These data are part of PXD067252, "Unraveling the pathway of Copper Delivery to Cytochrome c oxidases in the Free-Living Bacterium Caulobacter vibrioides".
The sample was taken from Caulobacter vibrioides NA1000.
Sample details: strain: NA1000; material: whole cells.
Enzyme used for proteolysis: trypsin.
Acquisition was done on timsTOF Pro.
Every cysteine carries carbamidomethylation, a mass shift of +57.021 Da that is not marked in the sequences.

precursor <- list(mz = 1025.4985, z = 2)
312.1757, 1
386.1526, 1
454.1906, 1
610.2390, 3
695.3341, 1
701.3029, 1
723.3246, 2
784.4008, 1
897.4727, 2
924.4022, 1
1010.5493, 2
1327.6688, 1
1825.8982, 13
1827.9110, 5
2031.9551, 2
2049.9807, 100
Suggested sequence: SHPCQIMADILTIEEHR 90%
Formula: C86H140N26O28S2
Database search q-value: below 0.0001
Measured neutral mass: 2048.982 Da
Order not shown by the fragments: S1-H2, P3-Q5, M7-D9, T12-E15, H16-R17
Labelled peaks:
y2	312.1757
b8-H2O(2+)	454.1906
b5	610.2390
b6	723.3246
y6	784.4008
y7	897.4727
y8	1010.5493
y11	1327.6688
y15	1825.8982
prec	2049.9807